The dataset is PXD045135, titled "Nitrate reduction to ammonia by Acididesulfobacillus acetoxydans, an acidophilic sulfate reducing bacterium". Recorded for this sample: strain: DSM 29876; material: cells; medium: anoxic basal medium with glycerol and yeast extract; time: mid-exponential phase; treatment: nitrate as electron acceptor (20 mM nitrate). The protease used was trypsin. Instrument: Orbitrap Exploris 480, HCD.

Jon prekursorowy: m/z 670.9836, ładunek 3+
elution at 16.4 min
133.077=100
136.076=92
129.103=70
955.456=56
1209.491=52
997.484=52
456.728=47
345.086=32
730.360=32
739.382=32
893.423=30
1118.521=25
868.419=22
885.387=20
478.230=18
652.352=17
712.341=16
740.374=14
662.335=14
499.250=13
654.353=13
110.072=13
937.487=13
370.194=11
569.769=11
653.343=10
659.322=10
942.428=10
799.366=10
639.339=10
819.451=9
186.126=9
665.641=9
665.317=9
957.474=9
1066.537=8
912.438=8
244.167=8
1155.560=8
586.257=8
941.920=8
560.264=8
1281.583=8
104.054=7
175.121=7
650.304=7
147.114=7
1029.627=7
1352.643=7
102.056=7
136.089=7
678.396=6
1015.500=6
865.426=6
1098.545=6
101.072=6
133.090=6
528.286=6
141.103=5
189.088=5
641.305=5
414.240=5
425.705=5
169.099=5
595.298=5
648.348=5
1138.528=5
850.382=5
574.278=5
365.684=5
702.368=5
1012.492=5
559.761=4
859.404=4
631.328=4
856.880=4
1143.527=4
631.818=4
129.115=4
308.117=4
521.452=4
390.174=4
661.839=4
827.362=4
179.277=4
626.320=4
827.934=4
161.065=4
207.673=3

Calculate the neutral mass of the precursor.
2009.929 Da, where the mass equals 3 times (m/z − 1.00728).

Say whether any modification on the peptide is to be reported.
Negative.

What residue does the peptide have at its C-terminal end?
Lysine, K.

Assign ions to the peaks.
136.076 -> imm(Y); 129.103 -> y1-H2O; 955.456 -> y8; 730.360 -> b8; 739.382 -> y6; 893.423 -> b9; 1118.521 -> y9; 868.419 -> y7; 885.387 -> y16^2+; 478.230 -> y8^2+; 652.352 -> y5; 712.341 -> b8-H2O; 370.194 -> y6^2+; 659.322 -> b7; 942.428 -> y17^2+ isotope; 799.366 -> y14^2+; 665.317 -> parent-NH3^3+; 941.920 -> y17^2+; 1281.583 -> y10; 104.054 -> imm(M); 147.114 -> y1; 1352.643 -> y11; 102.056 -> imm(E); 865.426 -> a9; 528.286 -> b6; 141.103 -> b3-H2O^2+; 641.305 -> b7-H2O; 414.240 -> b4; 425.705 -> y7-H2O^2+; 365.684 -> b8^2+; 702.368 -> a8; 559.761 -> y9^2+; 859.404 -> b16-H2O^2+; 631.328 -> a7; 856.880 -> y15^2+; 1143.527 -> b11; 129.115 -> imm(R)

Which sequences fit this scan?
KLGDGGMAYYSESGYREK - firm

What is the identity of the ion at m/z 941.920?
m/z 941.920 is y17^2+: the last 17 residues (LGDGGMAYYSESGYREK), charge 2+.

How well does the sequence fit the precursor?
Calc. m/z 670.9790, error +6.8 ppm.